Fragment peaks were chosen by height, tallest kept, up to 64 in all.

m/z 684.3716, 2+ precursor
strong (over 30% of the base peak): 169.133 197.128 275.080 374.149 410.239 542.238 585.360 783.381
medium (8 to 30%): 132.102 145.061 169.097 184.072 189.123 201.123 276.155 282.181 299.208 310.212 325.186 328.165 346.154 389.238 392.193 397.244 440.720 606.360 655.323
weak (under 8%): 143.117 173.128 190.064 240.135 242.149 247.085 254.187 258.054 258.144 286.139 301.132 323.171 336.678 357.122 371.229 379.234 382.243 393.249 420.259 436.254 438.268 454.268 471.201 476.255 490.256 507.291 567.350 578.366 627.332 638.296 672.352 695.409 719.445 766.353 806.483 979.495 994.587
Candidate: [+57.0215]-C[+57.0215]GVPAIQPVLSGL - 70%; anything else - 30%
Neutral mass: 1366.729 Da
Marked peaks: y1 = 132.10 | int. SG = 145.06 | int. PA = 169.10 | int. VP-CO = 169.13 | int. LS-CO = 173.13 | y2 = 189.12 | a1 = 190.06 | int. VP = 197.13 | int. LS = 201.12 | int. IQ = 242.15 | a2 = 247.09 | y3-H2O = 258.14 | b2 = 275.08 | y3 = 276.16 | int. PAI = 282.18 | int. PVL = 310.21 | int. QPV = 325.19 | a3 = 346.15 | y4-H2O = 371.23 | b3 = 374.15 | y4 = 389.24 | int. PVLS = 397.24 | int. PAIQ = 410.24 | int. IQPV = 438.27 | int. PVLSG = 454.27 | b4 = 471.20 | int. PAIQP = 507.29 | b5 = 542.24 | y6-H2O = 567.35 | y6 = 585.36 | int. PAIQPV = 606.36 | a6 = 627.33 | b6 = 655.32 | y7-H2O = 695.41 | b7-NH3 = 766.35 | b7 = 783.38 | b9 = 979.50 | y10 = 994.59

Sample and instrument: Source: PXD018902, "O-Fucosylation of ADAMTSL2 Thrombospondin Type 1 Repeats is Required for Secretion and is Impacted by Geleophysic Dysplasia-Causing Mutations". The sample originates from Mus musculus. Proteolytic enzyme: chymotrypsin. Peptides were fragmented with HCD and the spectra were recorded on Q Exactive.